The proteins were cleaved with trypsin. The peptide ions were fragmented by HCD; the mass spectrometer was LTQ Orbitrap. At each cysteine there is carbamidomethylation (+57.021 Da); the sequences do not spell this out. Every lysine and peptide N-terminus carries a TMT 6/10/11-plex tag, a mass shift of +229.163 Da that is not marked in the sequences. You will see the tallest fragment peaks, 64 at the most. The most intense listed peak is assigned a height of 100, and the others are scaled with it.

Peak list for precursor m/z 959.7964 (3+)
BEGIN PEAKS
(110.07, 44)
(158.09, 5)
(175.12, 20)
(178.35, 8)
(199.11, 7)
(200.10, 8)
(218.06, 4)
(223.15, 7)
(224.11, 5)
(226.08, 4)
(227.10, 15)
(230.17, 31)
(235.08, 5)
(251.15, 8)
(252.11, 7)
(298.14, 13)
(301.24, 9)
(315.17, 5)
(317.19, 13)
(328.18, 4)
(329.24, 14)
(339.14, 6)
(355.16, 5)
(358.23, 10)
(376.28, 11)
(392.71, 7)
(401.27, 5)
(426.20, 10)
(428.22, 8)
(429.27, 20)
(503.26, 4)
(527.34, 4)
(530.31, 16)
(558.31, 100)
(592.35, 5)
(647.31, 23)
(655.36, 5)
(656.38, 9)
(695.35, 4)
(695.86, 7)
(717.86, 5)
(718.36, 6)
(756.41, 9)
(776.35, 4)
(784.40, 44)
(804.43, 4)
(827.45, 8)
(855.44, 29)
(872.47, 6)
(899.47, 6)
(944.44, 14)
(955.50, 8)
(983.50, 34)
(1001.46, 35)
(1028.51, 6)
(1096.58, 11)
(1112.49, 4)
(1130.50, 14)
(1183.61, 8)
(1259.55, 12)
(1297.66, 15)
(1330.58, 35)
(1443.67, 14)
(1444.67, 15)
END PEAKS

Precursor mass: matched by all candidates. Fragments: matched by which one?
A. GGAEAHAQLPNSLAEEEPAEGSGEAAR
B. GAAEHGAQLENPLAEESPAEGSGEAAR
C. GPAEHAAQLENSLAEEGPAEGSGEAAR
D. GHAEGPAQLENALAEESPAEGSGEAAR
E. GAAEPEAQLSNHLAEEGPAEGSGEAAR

E, sequence GAAEPEAQLSNHLAEEGPAEGSGEAAR. The b and y ions that match come to 6 for A, 9 for B, 12 for C, 6 for D and 22 for E.

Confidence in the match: 99%
Interpreted peaks:
m/z 110.07: H immonium
m/z 158.09: y1-NH3
m/z 175.12: y1
m/z 199.11: int EP-CO
m/z 200.10: int AQ
m/z 223.15: int HL-CO
m/z 224.11: int NH-CO
m/z 227.10: int EP
m/z 230.17: whole tag
m/z 251.15: int HL
m/z 252.11: int NH
m/z 298.14: int AEP
m/z 315.17: int LSN
m/z 317.19: y3
m/z 339.14: int SNH
m/z 355.16: int EGPA
m/z 358.23: b2
m/z 401.27: a3
m/z 426.20: int PEAQ
m/z 428.22: y4-H2O
m/z 429.27: b3
m/z 503.26: y5
m/z 530.31: a4
m/z 558.31: b4
m/z 647.31: y7
m/z 655.36: b5
m/z 717.86: b12 2+
m/z 718.36: b12 2+ iso1
m/z 756.41: a6
m/z 776.35: y8
m/z 784.40: b6
m/z 827.45: a7
m/z 855.44: b7
m/z 944.44: y10
m/z 955.50: a8
m/z 983.50: b8
m/z 1001.46: y11
m/z 1096.58: b9
m/z 1112.49: y12-H2O
m/z 1130.50: y12
m/z 1183.61: b10
m/z 1259.55: y13
m/z 1297.66: b11
m/z 1330.58: y14
m/z 1443.67: y15
m/z 1444.67: y15 iso1